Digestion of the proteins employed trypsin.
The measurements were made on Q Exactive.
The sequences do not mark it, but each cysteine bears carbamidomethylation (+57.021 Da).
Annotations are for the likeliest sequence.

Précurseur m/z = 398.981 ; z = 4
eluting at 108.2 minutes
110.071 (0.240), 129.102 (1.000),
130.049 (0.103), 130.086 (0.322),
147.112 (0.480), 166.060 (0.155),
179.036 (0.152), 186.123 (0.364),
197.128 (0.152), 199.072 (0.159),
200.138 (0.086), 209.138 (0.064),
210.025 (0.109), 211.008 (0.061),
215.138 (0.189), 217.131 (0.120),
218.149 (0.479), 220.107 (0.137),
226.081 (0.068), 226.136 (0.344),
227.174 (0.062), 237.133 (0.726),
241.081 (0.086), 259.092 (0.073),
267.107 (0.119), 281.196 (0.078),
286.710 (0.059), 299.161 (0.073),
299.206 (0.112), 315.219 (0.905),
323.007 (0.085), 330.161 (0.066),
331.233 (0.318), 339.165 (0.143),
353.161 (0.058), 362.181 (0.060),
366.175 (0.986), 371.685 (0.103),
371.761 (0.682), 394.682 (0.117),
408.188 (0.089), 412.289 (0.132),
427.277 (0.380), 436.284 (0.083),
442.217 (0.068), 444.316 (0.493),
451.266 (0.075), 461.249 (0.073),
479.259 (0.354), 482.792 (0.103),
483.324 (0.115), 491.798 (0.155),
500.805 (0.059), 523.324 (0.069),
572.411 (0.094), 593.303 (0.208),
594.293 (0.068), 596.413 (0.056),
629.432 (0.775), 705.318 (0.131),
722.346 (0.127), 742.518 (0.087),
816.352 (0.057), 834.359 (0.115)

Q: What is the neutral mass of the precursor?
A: M = (m/z − 1.00728) × 4 = 1591.895 Da.

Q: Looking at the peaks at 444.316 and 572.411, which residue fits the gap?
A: The residue mass of lysine (K) is 128.095, which matches the gap of 128.095.

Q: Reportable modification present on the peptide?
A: Nope.

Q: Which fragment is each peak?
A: y1 +K (147.112), y2 +A (218.149), y3 +L (331.233), y4 +L (444.316), y5 +K (572.411), y5++ (286.710), y6 +G (629.432), y6++ (315.219), y7 +I (742.518), y7++ (371.761), y8++ +E (436.284), y9++ +E (500.805), b2 +VH (237.133), b3 +E (366.175), b4 +L (479.259), b5 +N (593.303), b6 +E (722.346), y1-H2O (129.102), y1-NH3 (130.086), y2-H2O (200.138), y8-H2O++ (427.277), y9-H2O++ (491.798), b4-H2O (461.249), b6-NH3 (705.318), b6-NH3++ (353.161), b7-NH3 (834.359), a2 (209.138), a4 (451.266), GK internal (186.123), LL internal (227.174), EE-H2O internal (241.081), EE internal (259.092), HE internal (267.107), IGK internal (299.206), IGKL internal (412.289), immonium H (110.071)

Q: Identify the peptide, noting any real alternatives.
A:
1. VHELNEEIGKLLAK [99%]

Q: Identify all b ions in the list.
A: b2, b3, b4, b5 and b6.

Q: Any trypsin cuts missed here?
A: Yes, 1; the enzyme did not cut after K10.